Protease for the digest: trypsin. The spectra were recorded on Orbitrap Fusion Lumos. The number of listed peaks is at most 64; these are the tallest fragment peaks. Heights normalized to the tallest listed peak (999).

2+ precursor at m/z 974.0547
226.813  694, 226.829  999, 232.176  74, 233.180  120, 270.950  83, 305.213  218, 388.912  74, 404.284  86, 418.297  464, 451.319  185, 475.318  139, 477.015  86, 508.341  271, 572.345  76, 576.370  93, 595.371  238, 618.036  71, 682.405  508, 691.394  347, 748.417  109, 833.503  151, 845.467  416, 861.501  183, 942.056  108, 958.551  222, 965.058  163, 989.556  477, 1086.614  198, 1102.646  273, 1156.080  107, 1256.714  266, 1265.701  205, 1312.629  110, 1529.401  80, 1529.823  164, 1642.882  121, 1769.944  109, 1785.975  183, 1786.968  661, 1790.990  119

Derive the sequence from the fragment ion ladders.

From precursor m/z 974.0547 and charge 2+, the neutral mass comes to 1946.095 Da.

For the y series, read from the C-terminus and start from water plus a proton (19.018):
y1 451.319: +432.301 = K(+304.21)
y2 508.341: +57.022 = G
y3 595.371: +87.030 = S
y4 682.405: +87.034 = S
y5 845.467: +163.062 = Y
y6 958.551: +113.084 = L/I
y7 1086.614: +128.063 = Q
y9 1256.714: +170.100 = a gap that fits A + V, or G + L/I (order open)
y ion 1529.823: +273.109 = a gap that fits C(+57.02) + L/I, or S + W (order open)
Taking the last y ion from MH+ leaves 417.28 = L/I with the terminal +304.21

In the b series, reading runs from the N-terminus and begins at a proton (1.007):
b1 418.297: +417.290 = L/I with the terminal +304.21
b2 475.318: +57.021 = G
b3 576.370: +101.052 = T
b4 691.394: +115.024 = D
b5 748.417: +57.023 = G
b6 861.501: +113.084 = L/I
b7 989.556: +128.055 = Q
b8 1102.646: +113.090 = L/I
b9 1265.701: +163.055 = Y

The peptide in the match is [TMTpro]-LGTDGLQLYSSGK[TMTpro], at 1946.097 Da by calculation. These steps cannot tell L from I.

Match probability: 99%
Ions assigned: 682.405 (y4), 989.556 (b7), 418.297 (b1), 845.467 (y5), 691.394 (b4), 1102.646 (b8), 508.341 (y2), 1256.714 (y9), 595.371 (y3), 958.551 (y6), 305.213 (cleaved tag), 1265.701 (b9), 1086.614 (y7), 451.319 (y1), 861.501 (b6), 1529.823 (y12), 965.058 (p-18^2), 833.503 (a6), 475.318 (b2), 748.417 (b5), 576.370 (b3)